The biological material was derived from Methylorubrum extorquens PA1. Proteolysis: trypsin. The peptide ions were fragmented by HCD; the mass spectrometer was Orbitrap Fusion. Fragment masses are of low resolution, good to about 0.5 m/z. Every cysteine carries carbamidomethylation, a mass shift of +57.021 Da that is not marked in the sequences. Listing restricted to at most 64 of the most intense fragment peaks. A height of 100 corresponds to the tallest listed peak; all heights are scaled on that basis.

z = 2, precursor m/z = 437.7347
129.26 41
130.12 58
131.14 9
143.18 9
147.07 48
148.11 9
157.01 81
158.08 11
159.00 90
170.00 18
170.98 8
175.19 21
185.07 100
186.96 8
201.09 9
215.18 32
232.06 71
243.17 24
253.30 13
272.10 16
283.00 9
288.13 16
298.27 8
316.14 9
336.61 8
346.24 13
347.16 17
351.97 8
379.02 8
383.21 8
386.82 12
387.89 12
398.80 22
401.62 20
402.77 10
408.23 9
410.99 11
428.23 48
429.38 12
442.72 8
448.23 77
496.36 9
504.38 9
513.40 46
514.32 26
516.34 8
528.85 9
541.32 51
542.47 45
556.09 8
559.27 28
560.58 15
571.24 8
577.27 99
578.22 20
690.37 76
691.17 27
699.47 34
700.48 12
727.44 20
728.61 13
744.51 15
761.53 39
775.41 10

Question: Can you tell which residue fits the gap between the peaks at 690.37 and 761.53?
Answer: The step is 71.16; alanine (A) has residue mass 71.04 and matches it.

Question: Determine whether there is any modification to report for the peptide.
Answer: Nope.

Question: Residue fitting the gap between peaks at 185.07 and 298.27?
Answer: The spacing of 113.20 matches leucine or isoleucine (L/I), whose residue mass is 113.08.

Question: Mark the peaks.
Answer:
m/z 157.01: a2 or y1-18
m/z 175.19: y1
m/z 185.07: b2
m/z 232.06: y2
m/z 298.27: b3
m/z 347.16: y3
m/z 448.23: y4
m/z 559.27: y5-18
m/z 577.27: y5
m/z 578.22: y5 isotope
m/z 690.37: y6
m/z 761.53: y7

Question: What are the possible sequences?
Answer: LAIETDGR (99%)

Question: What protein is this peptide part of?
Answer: SHOCT domain-containing protein (TK0001_2605, A0A2N9APB2), residues 127 to 134 (not unique: other genes encoding it, 2).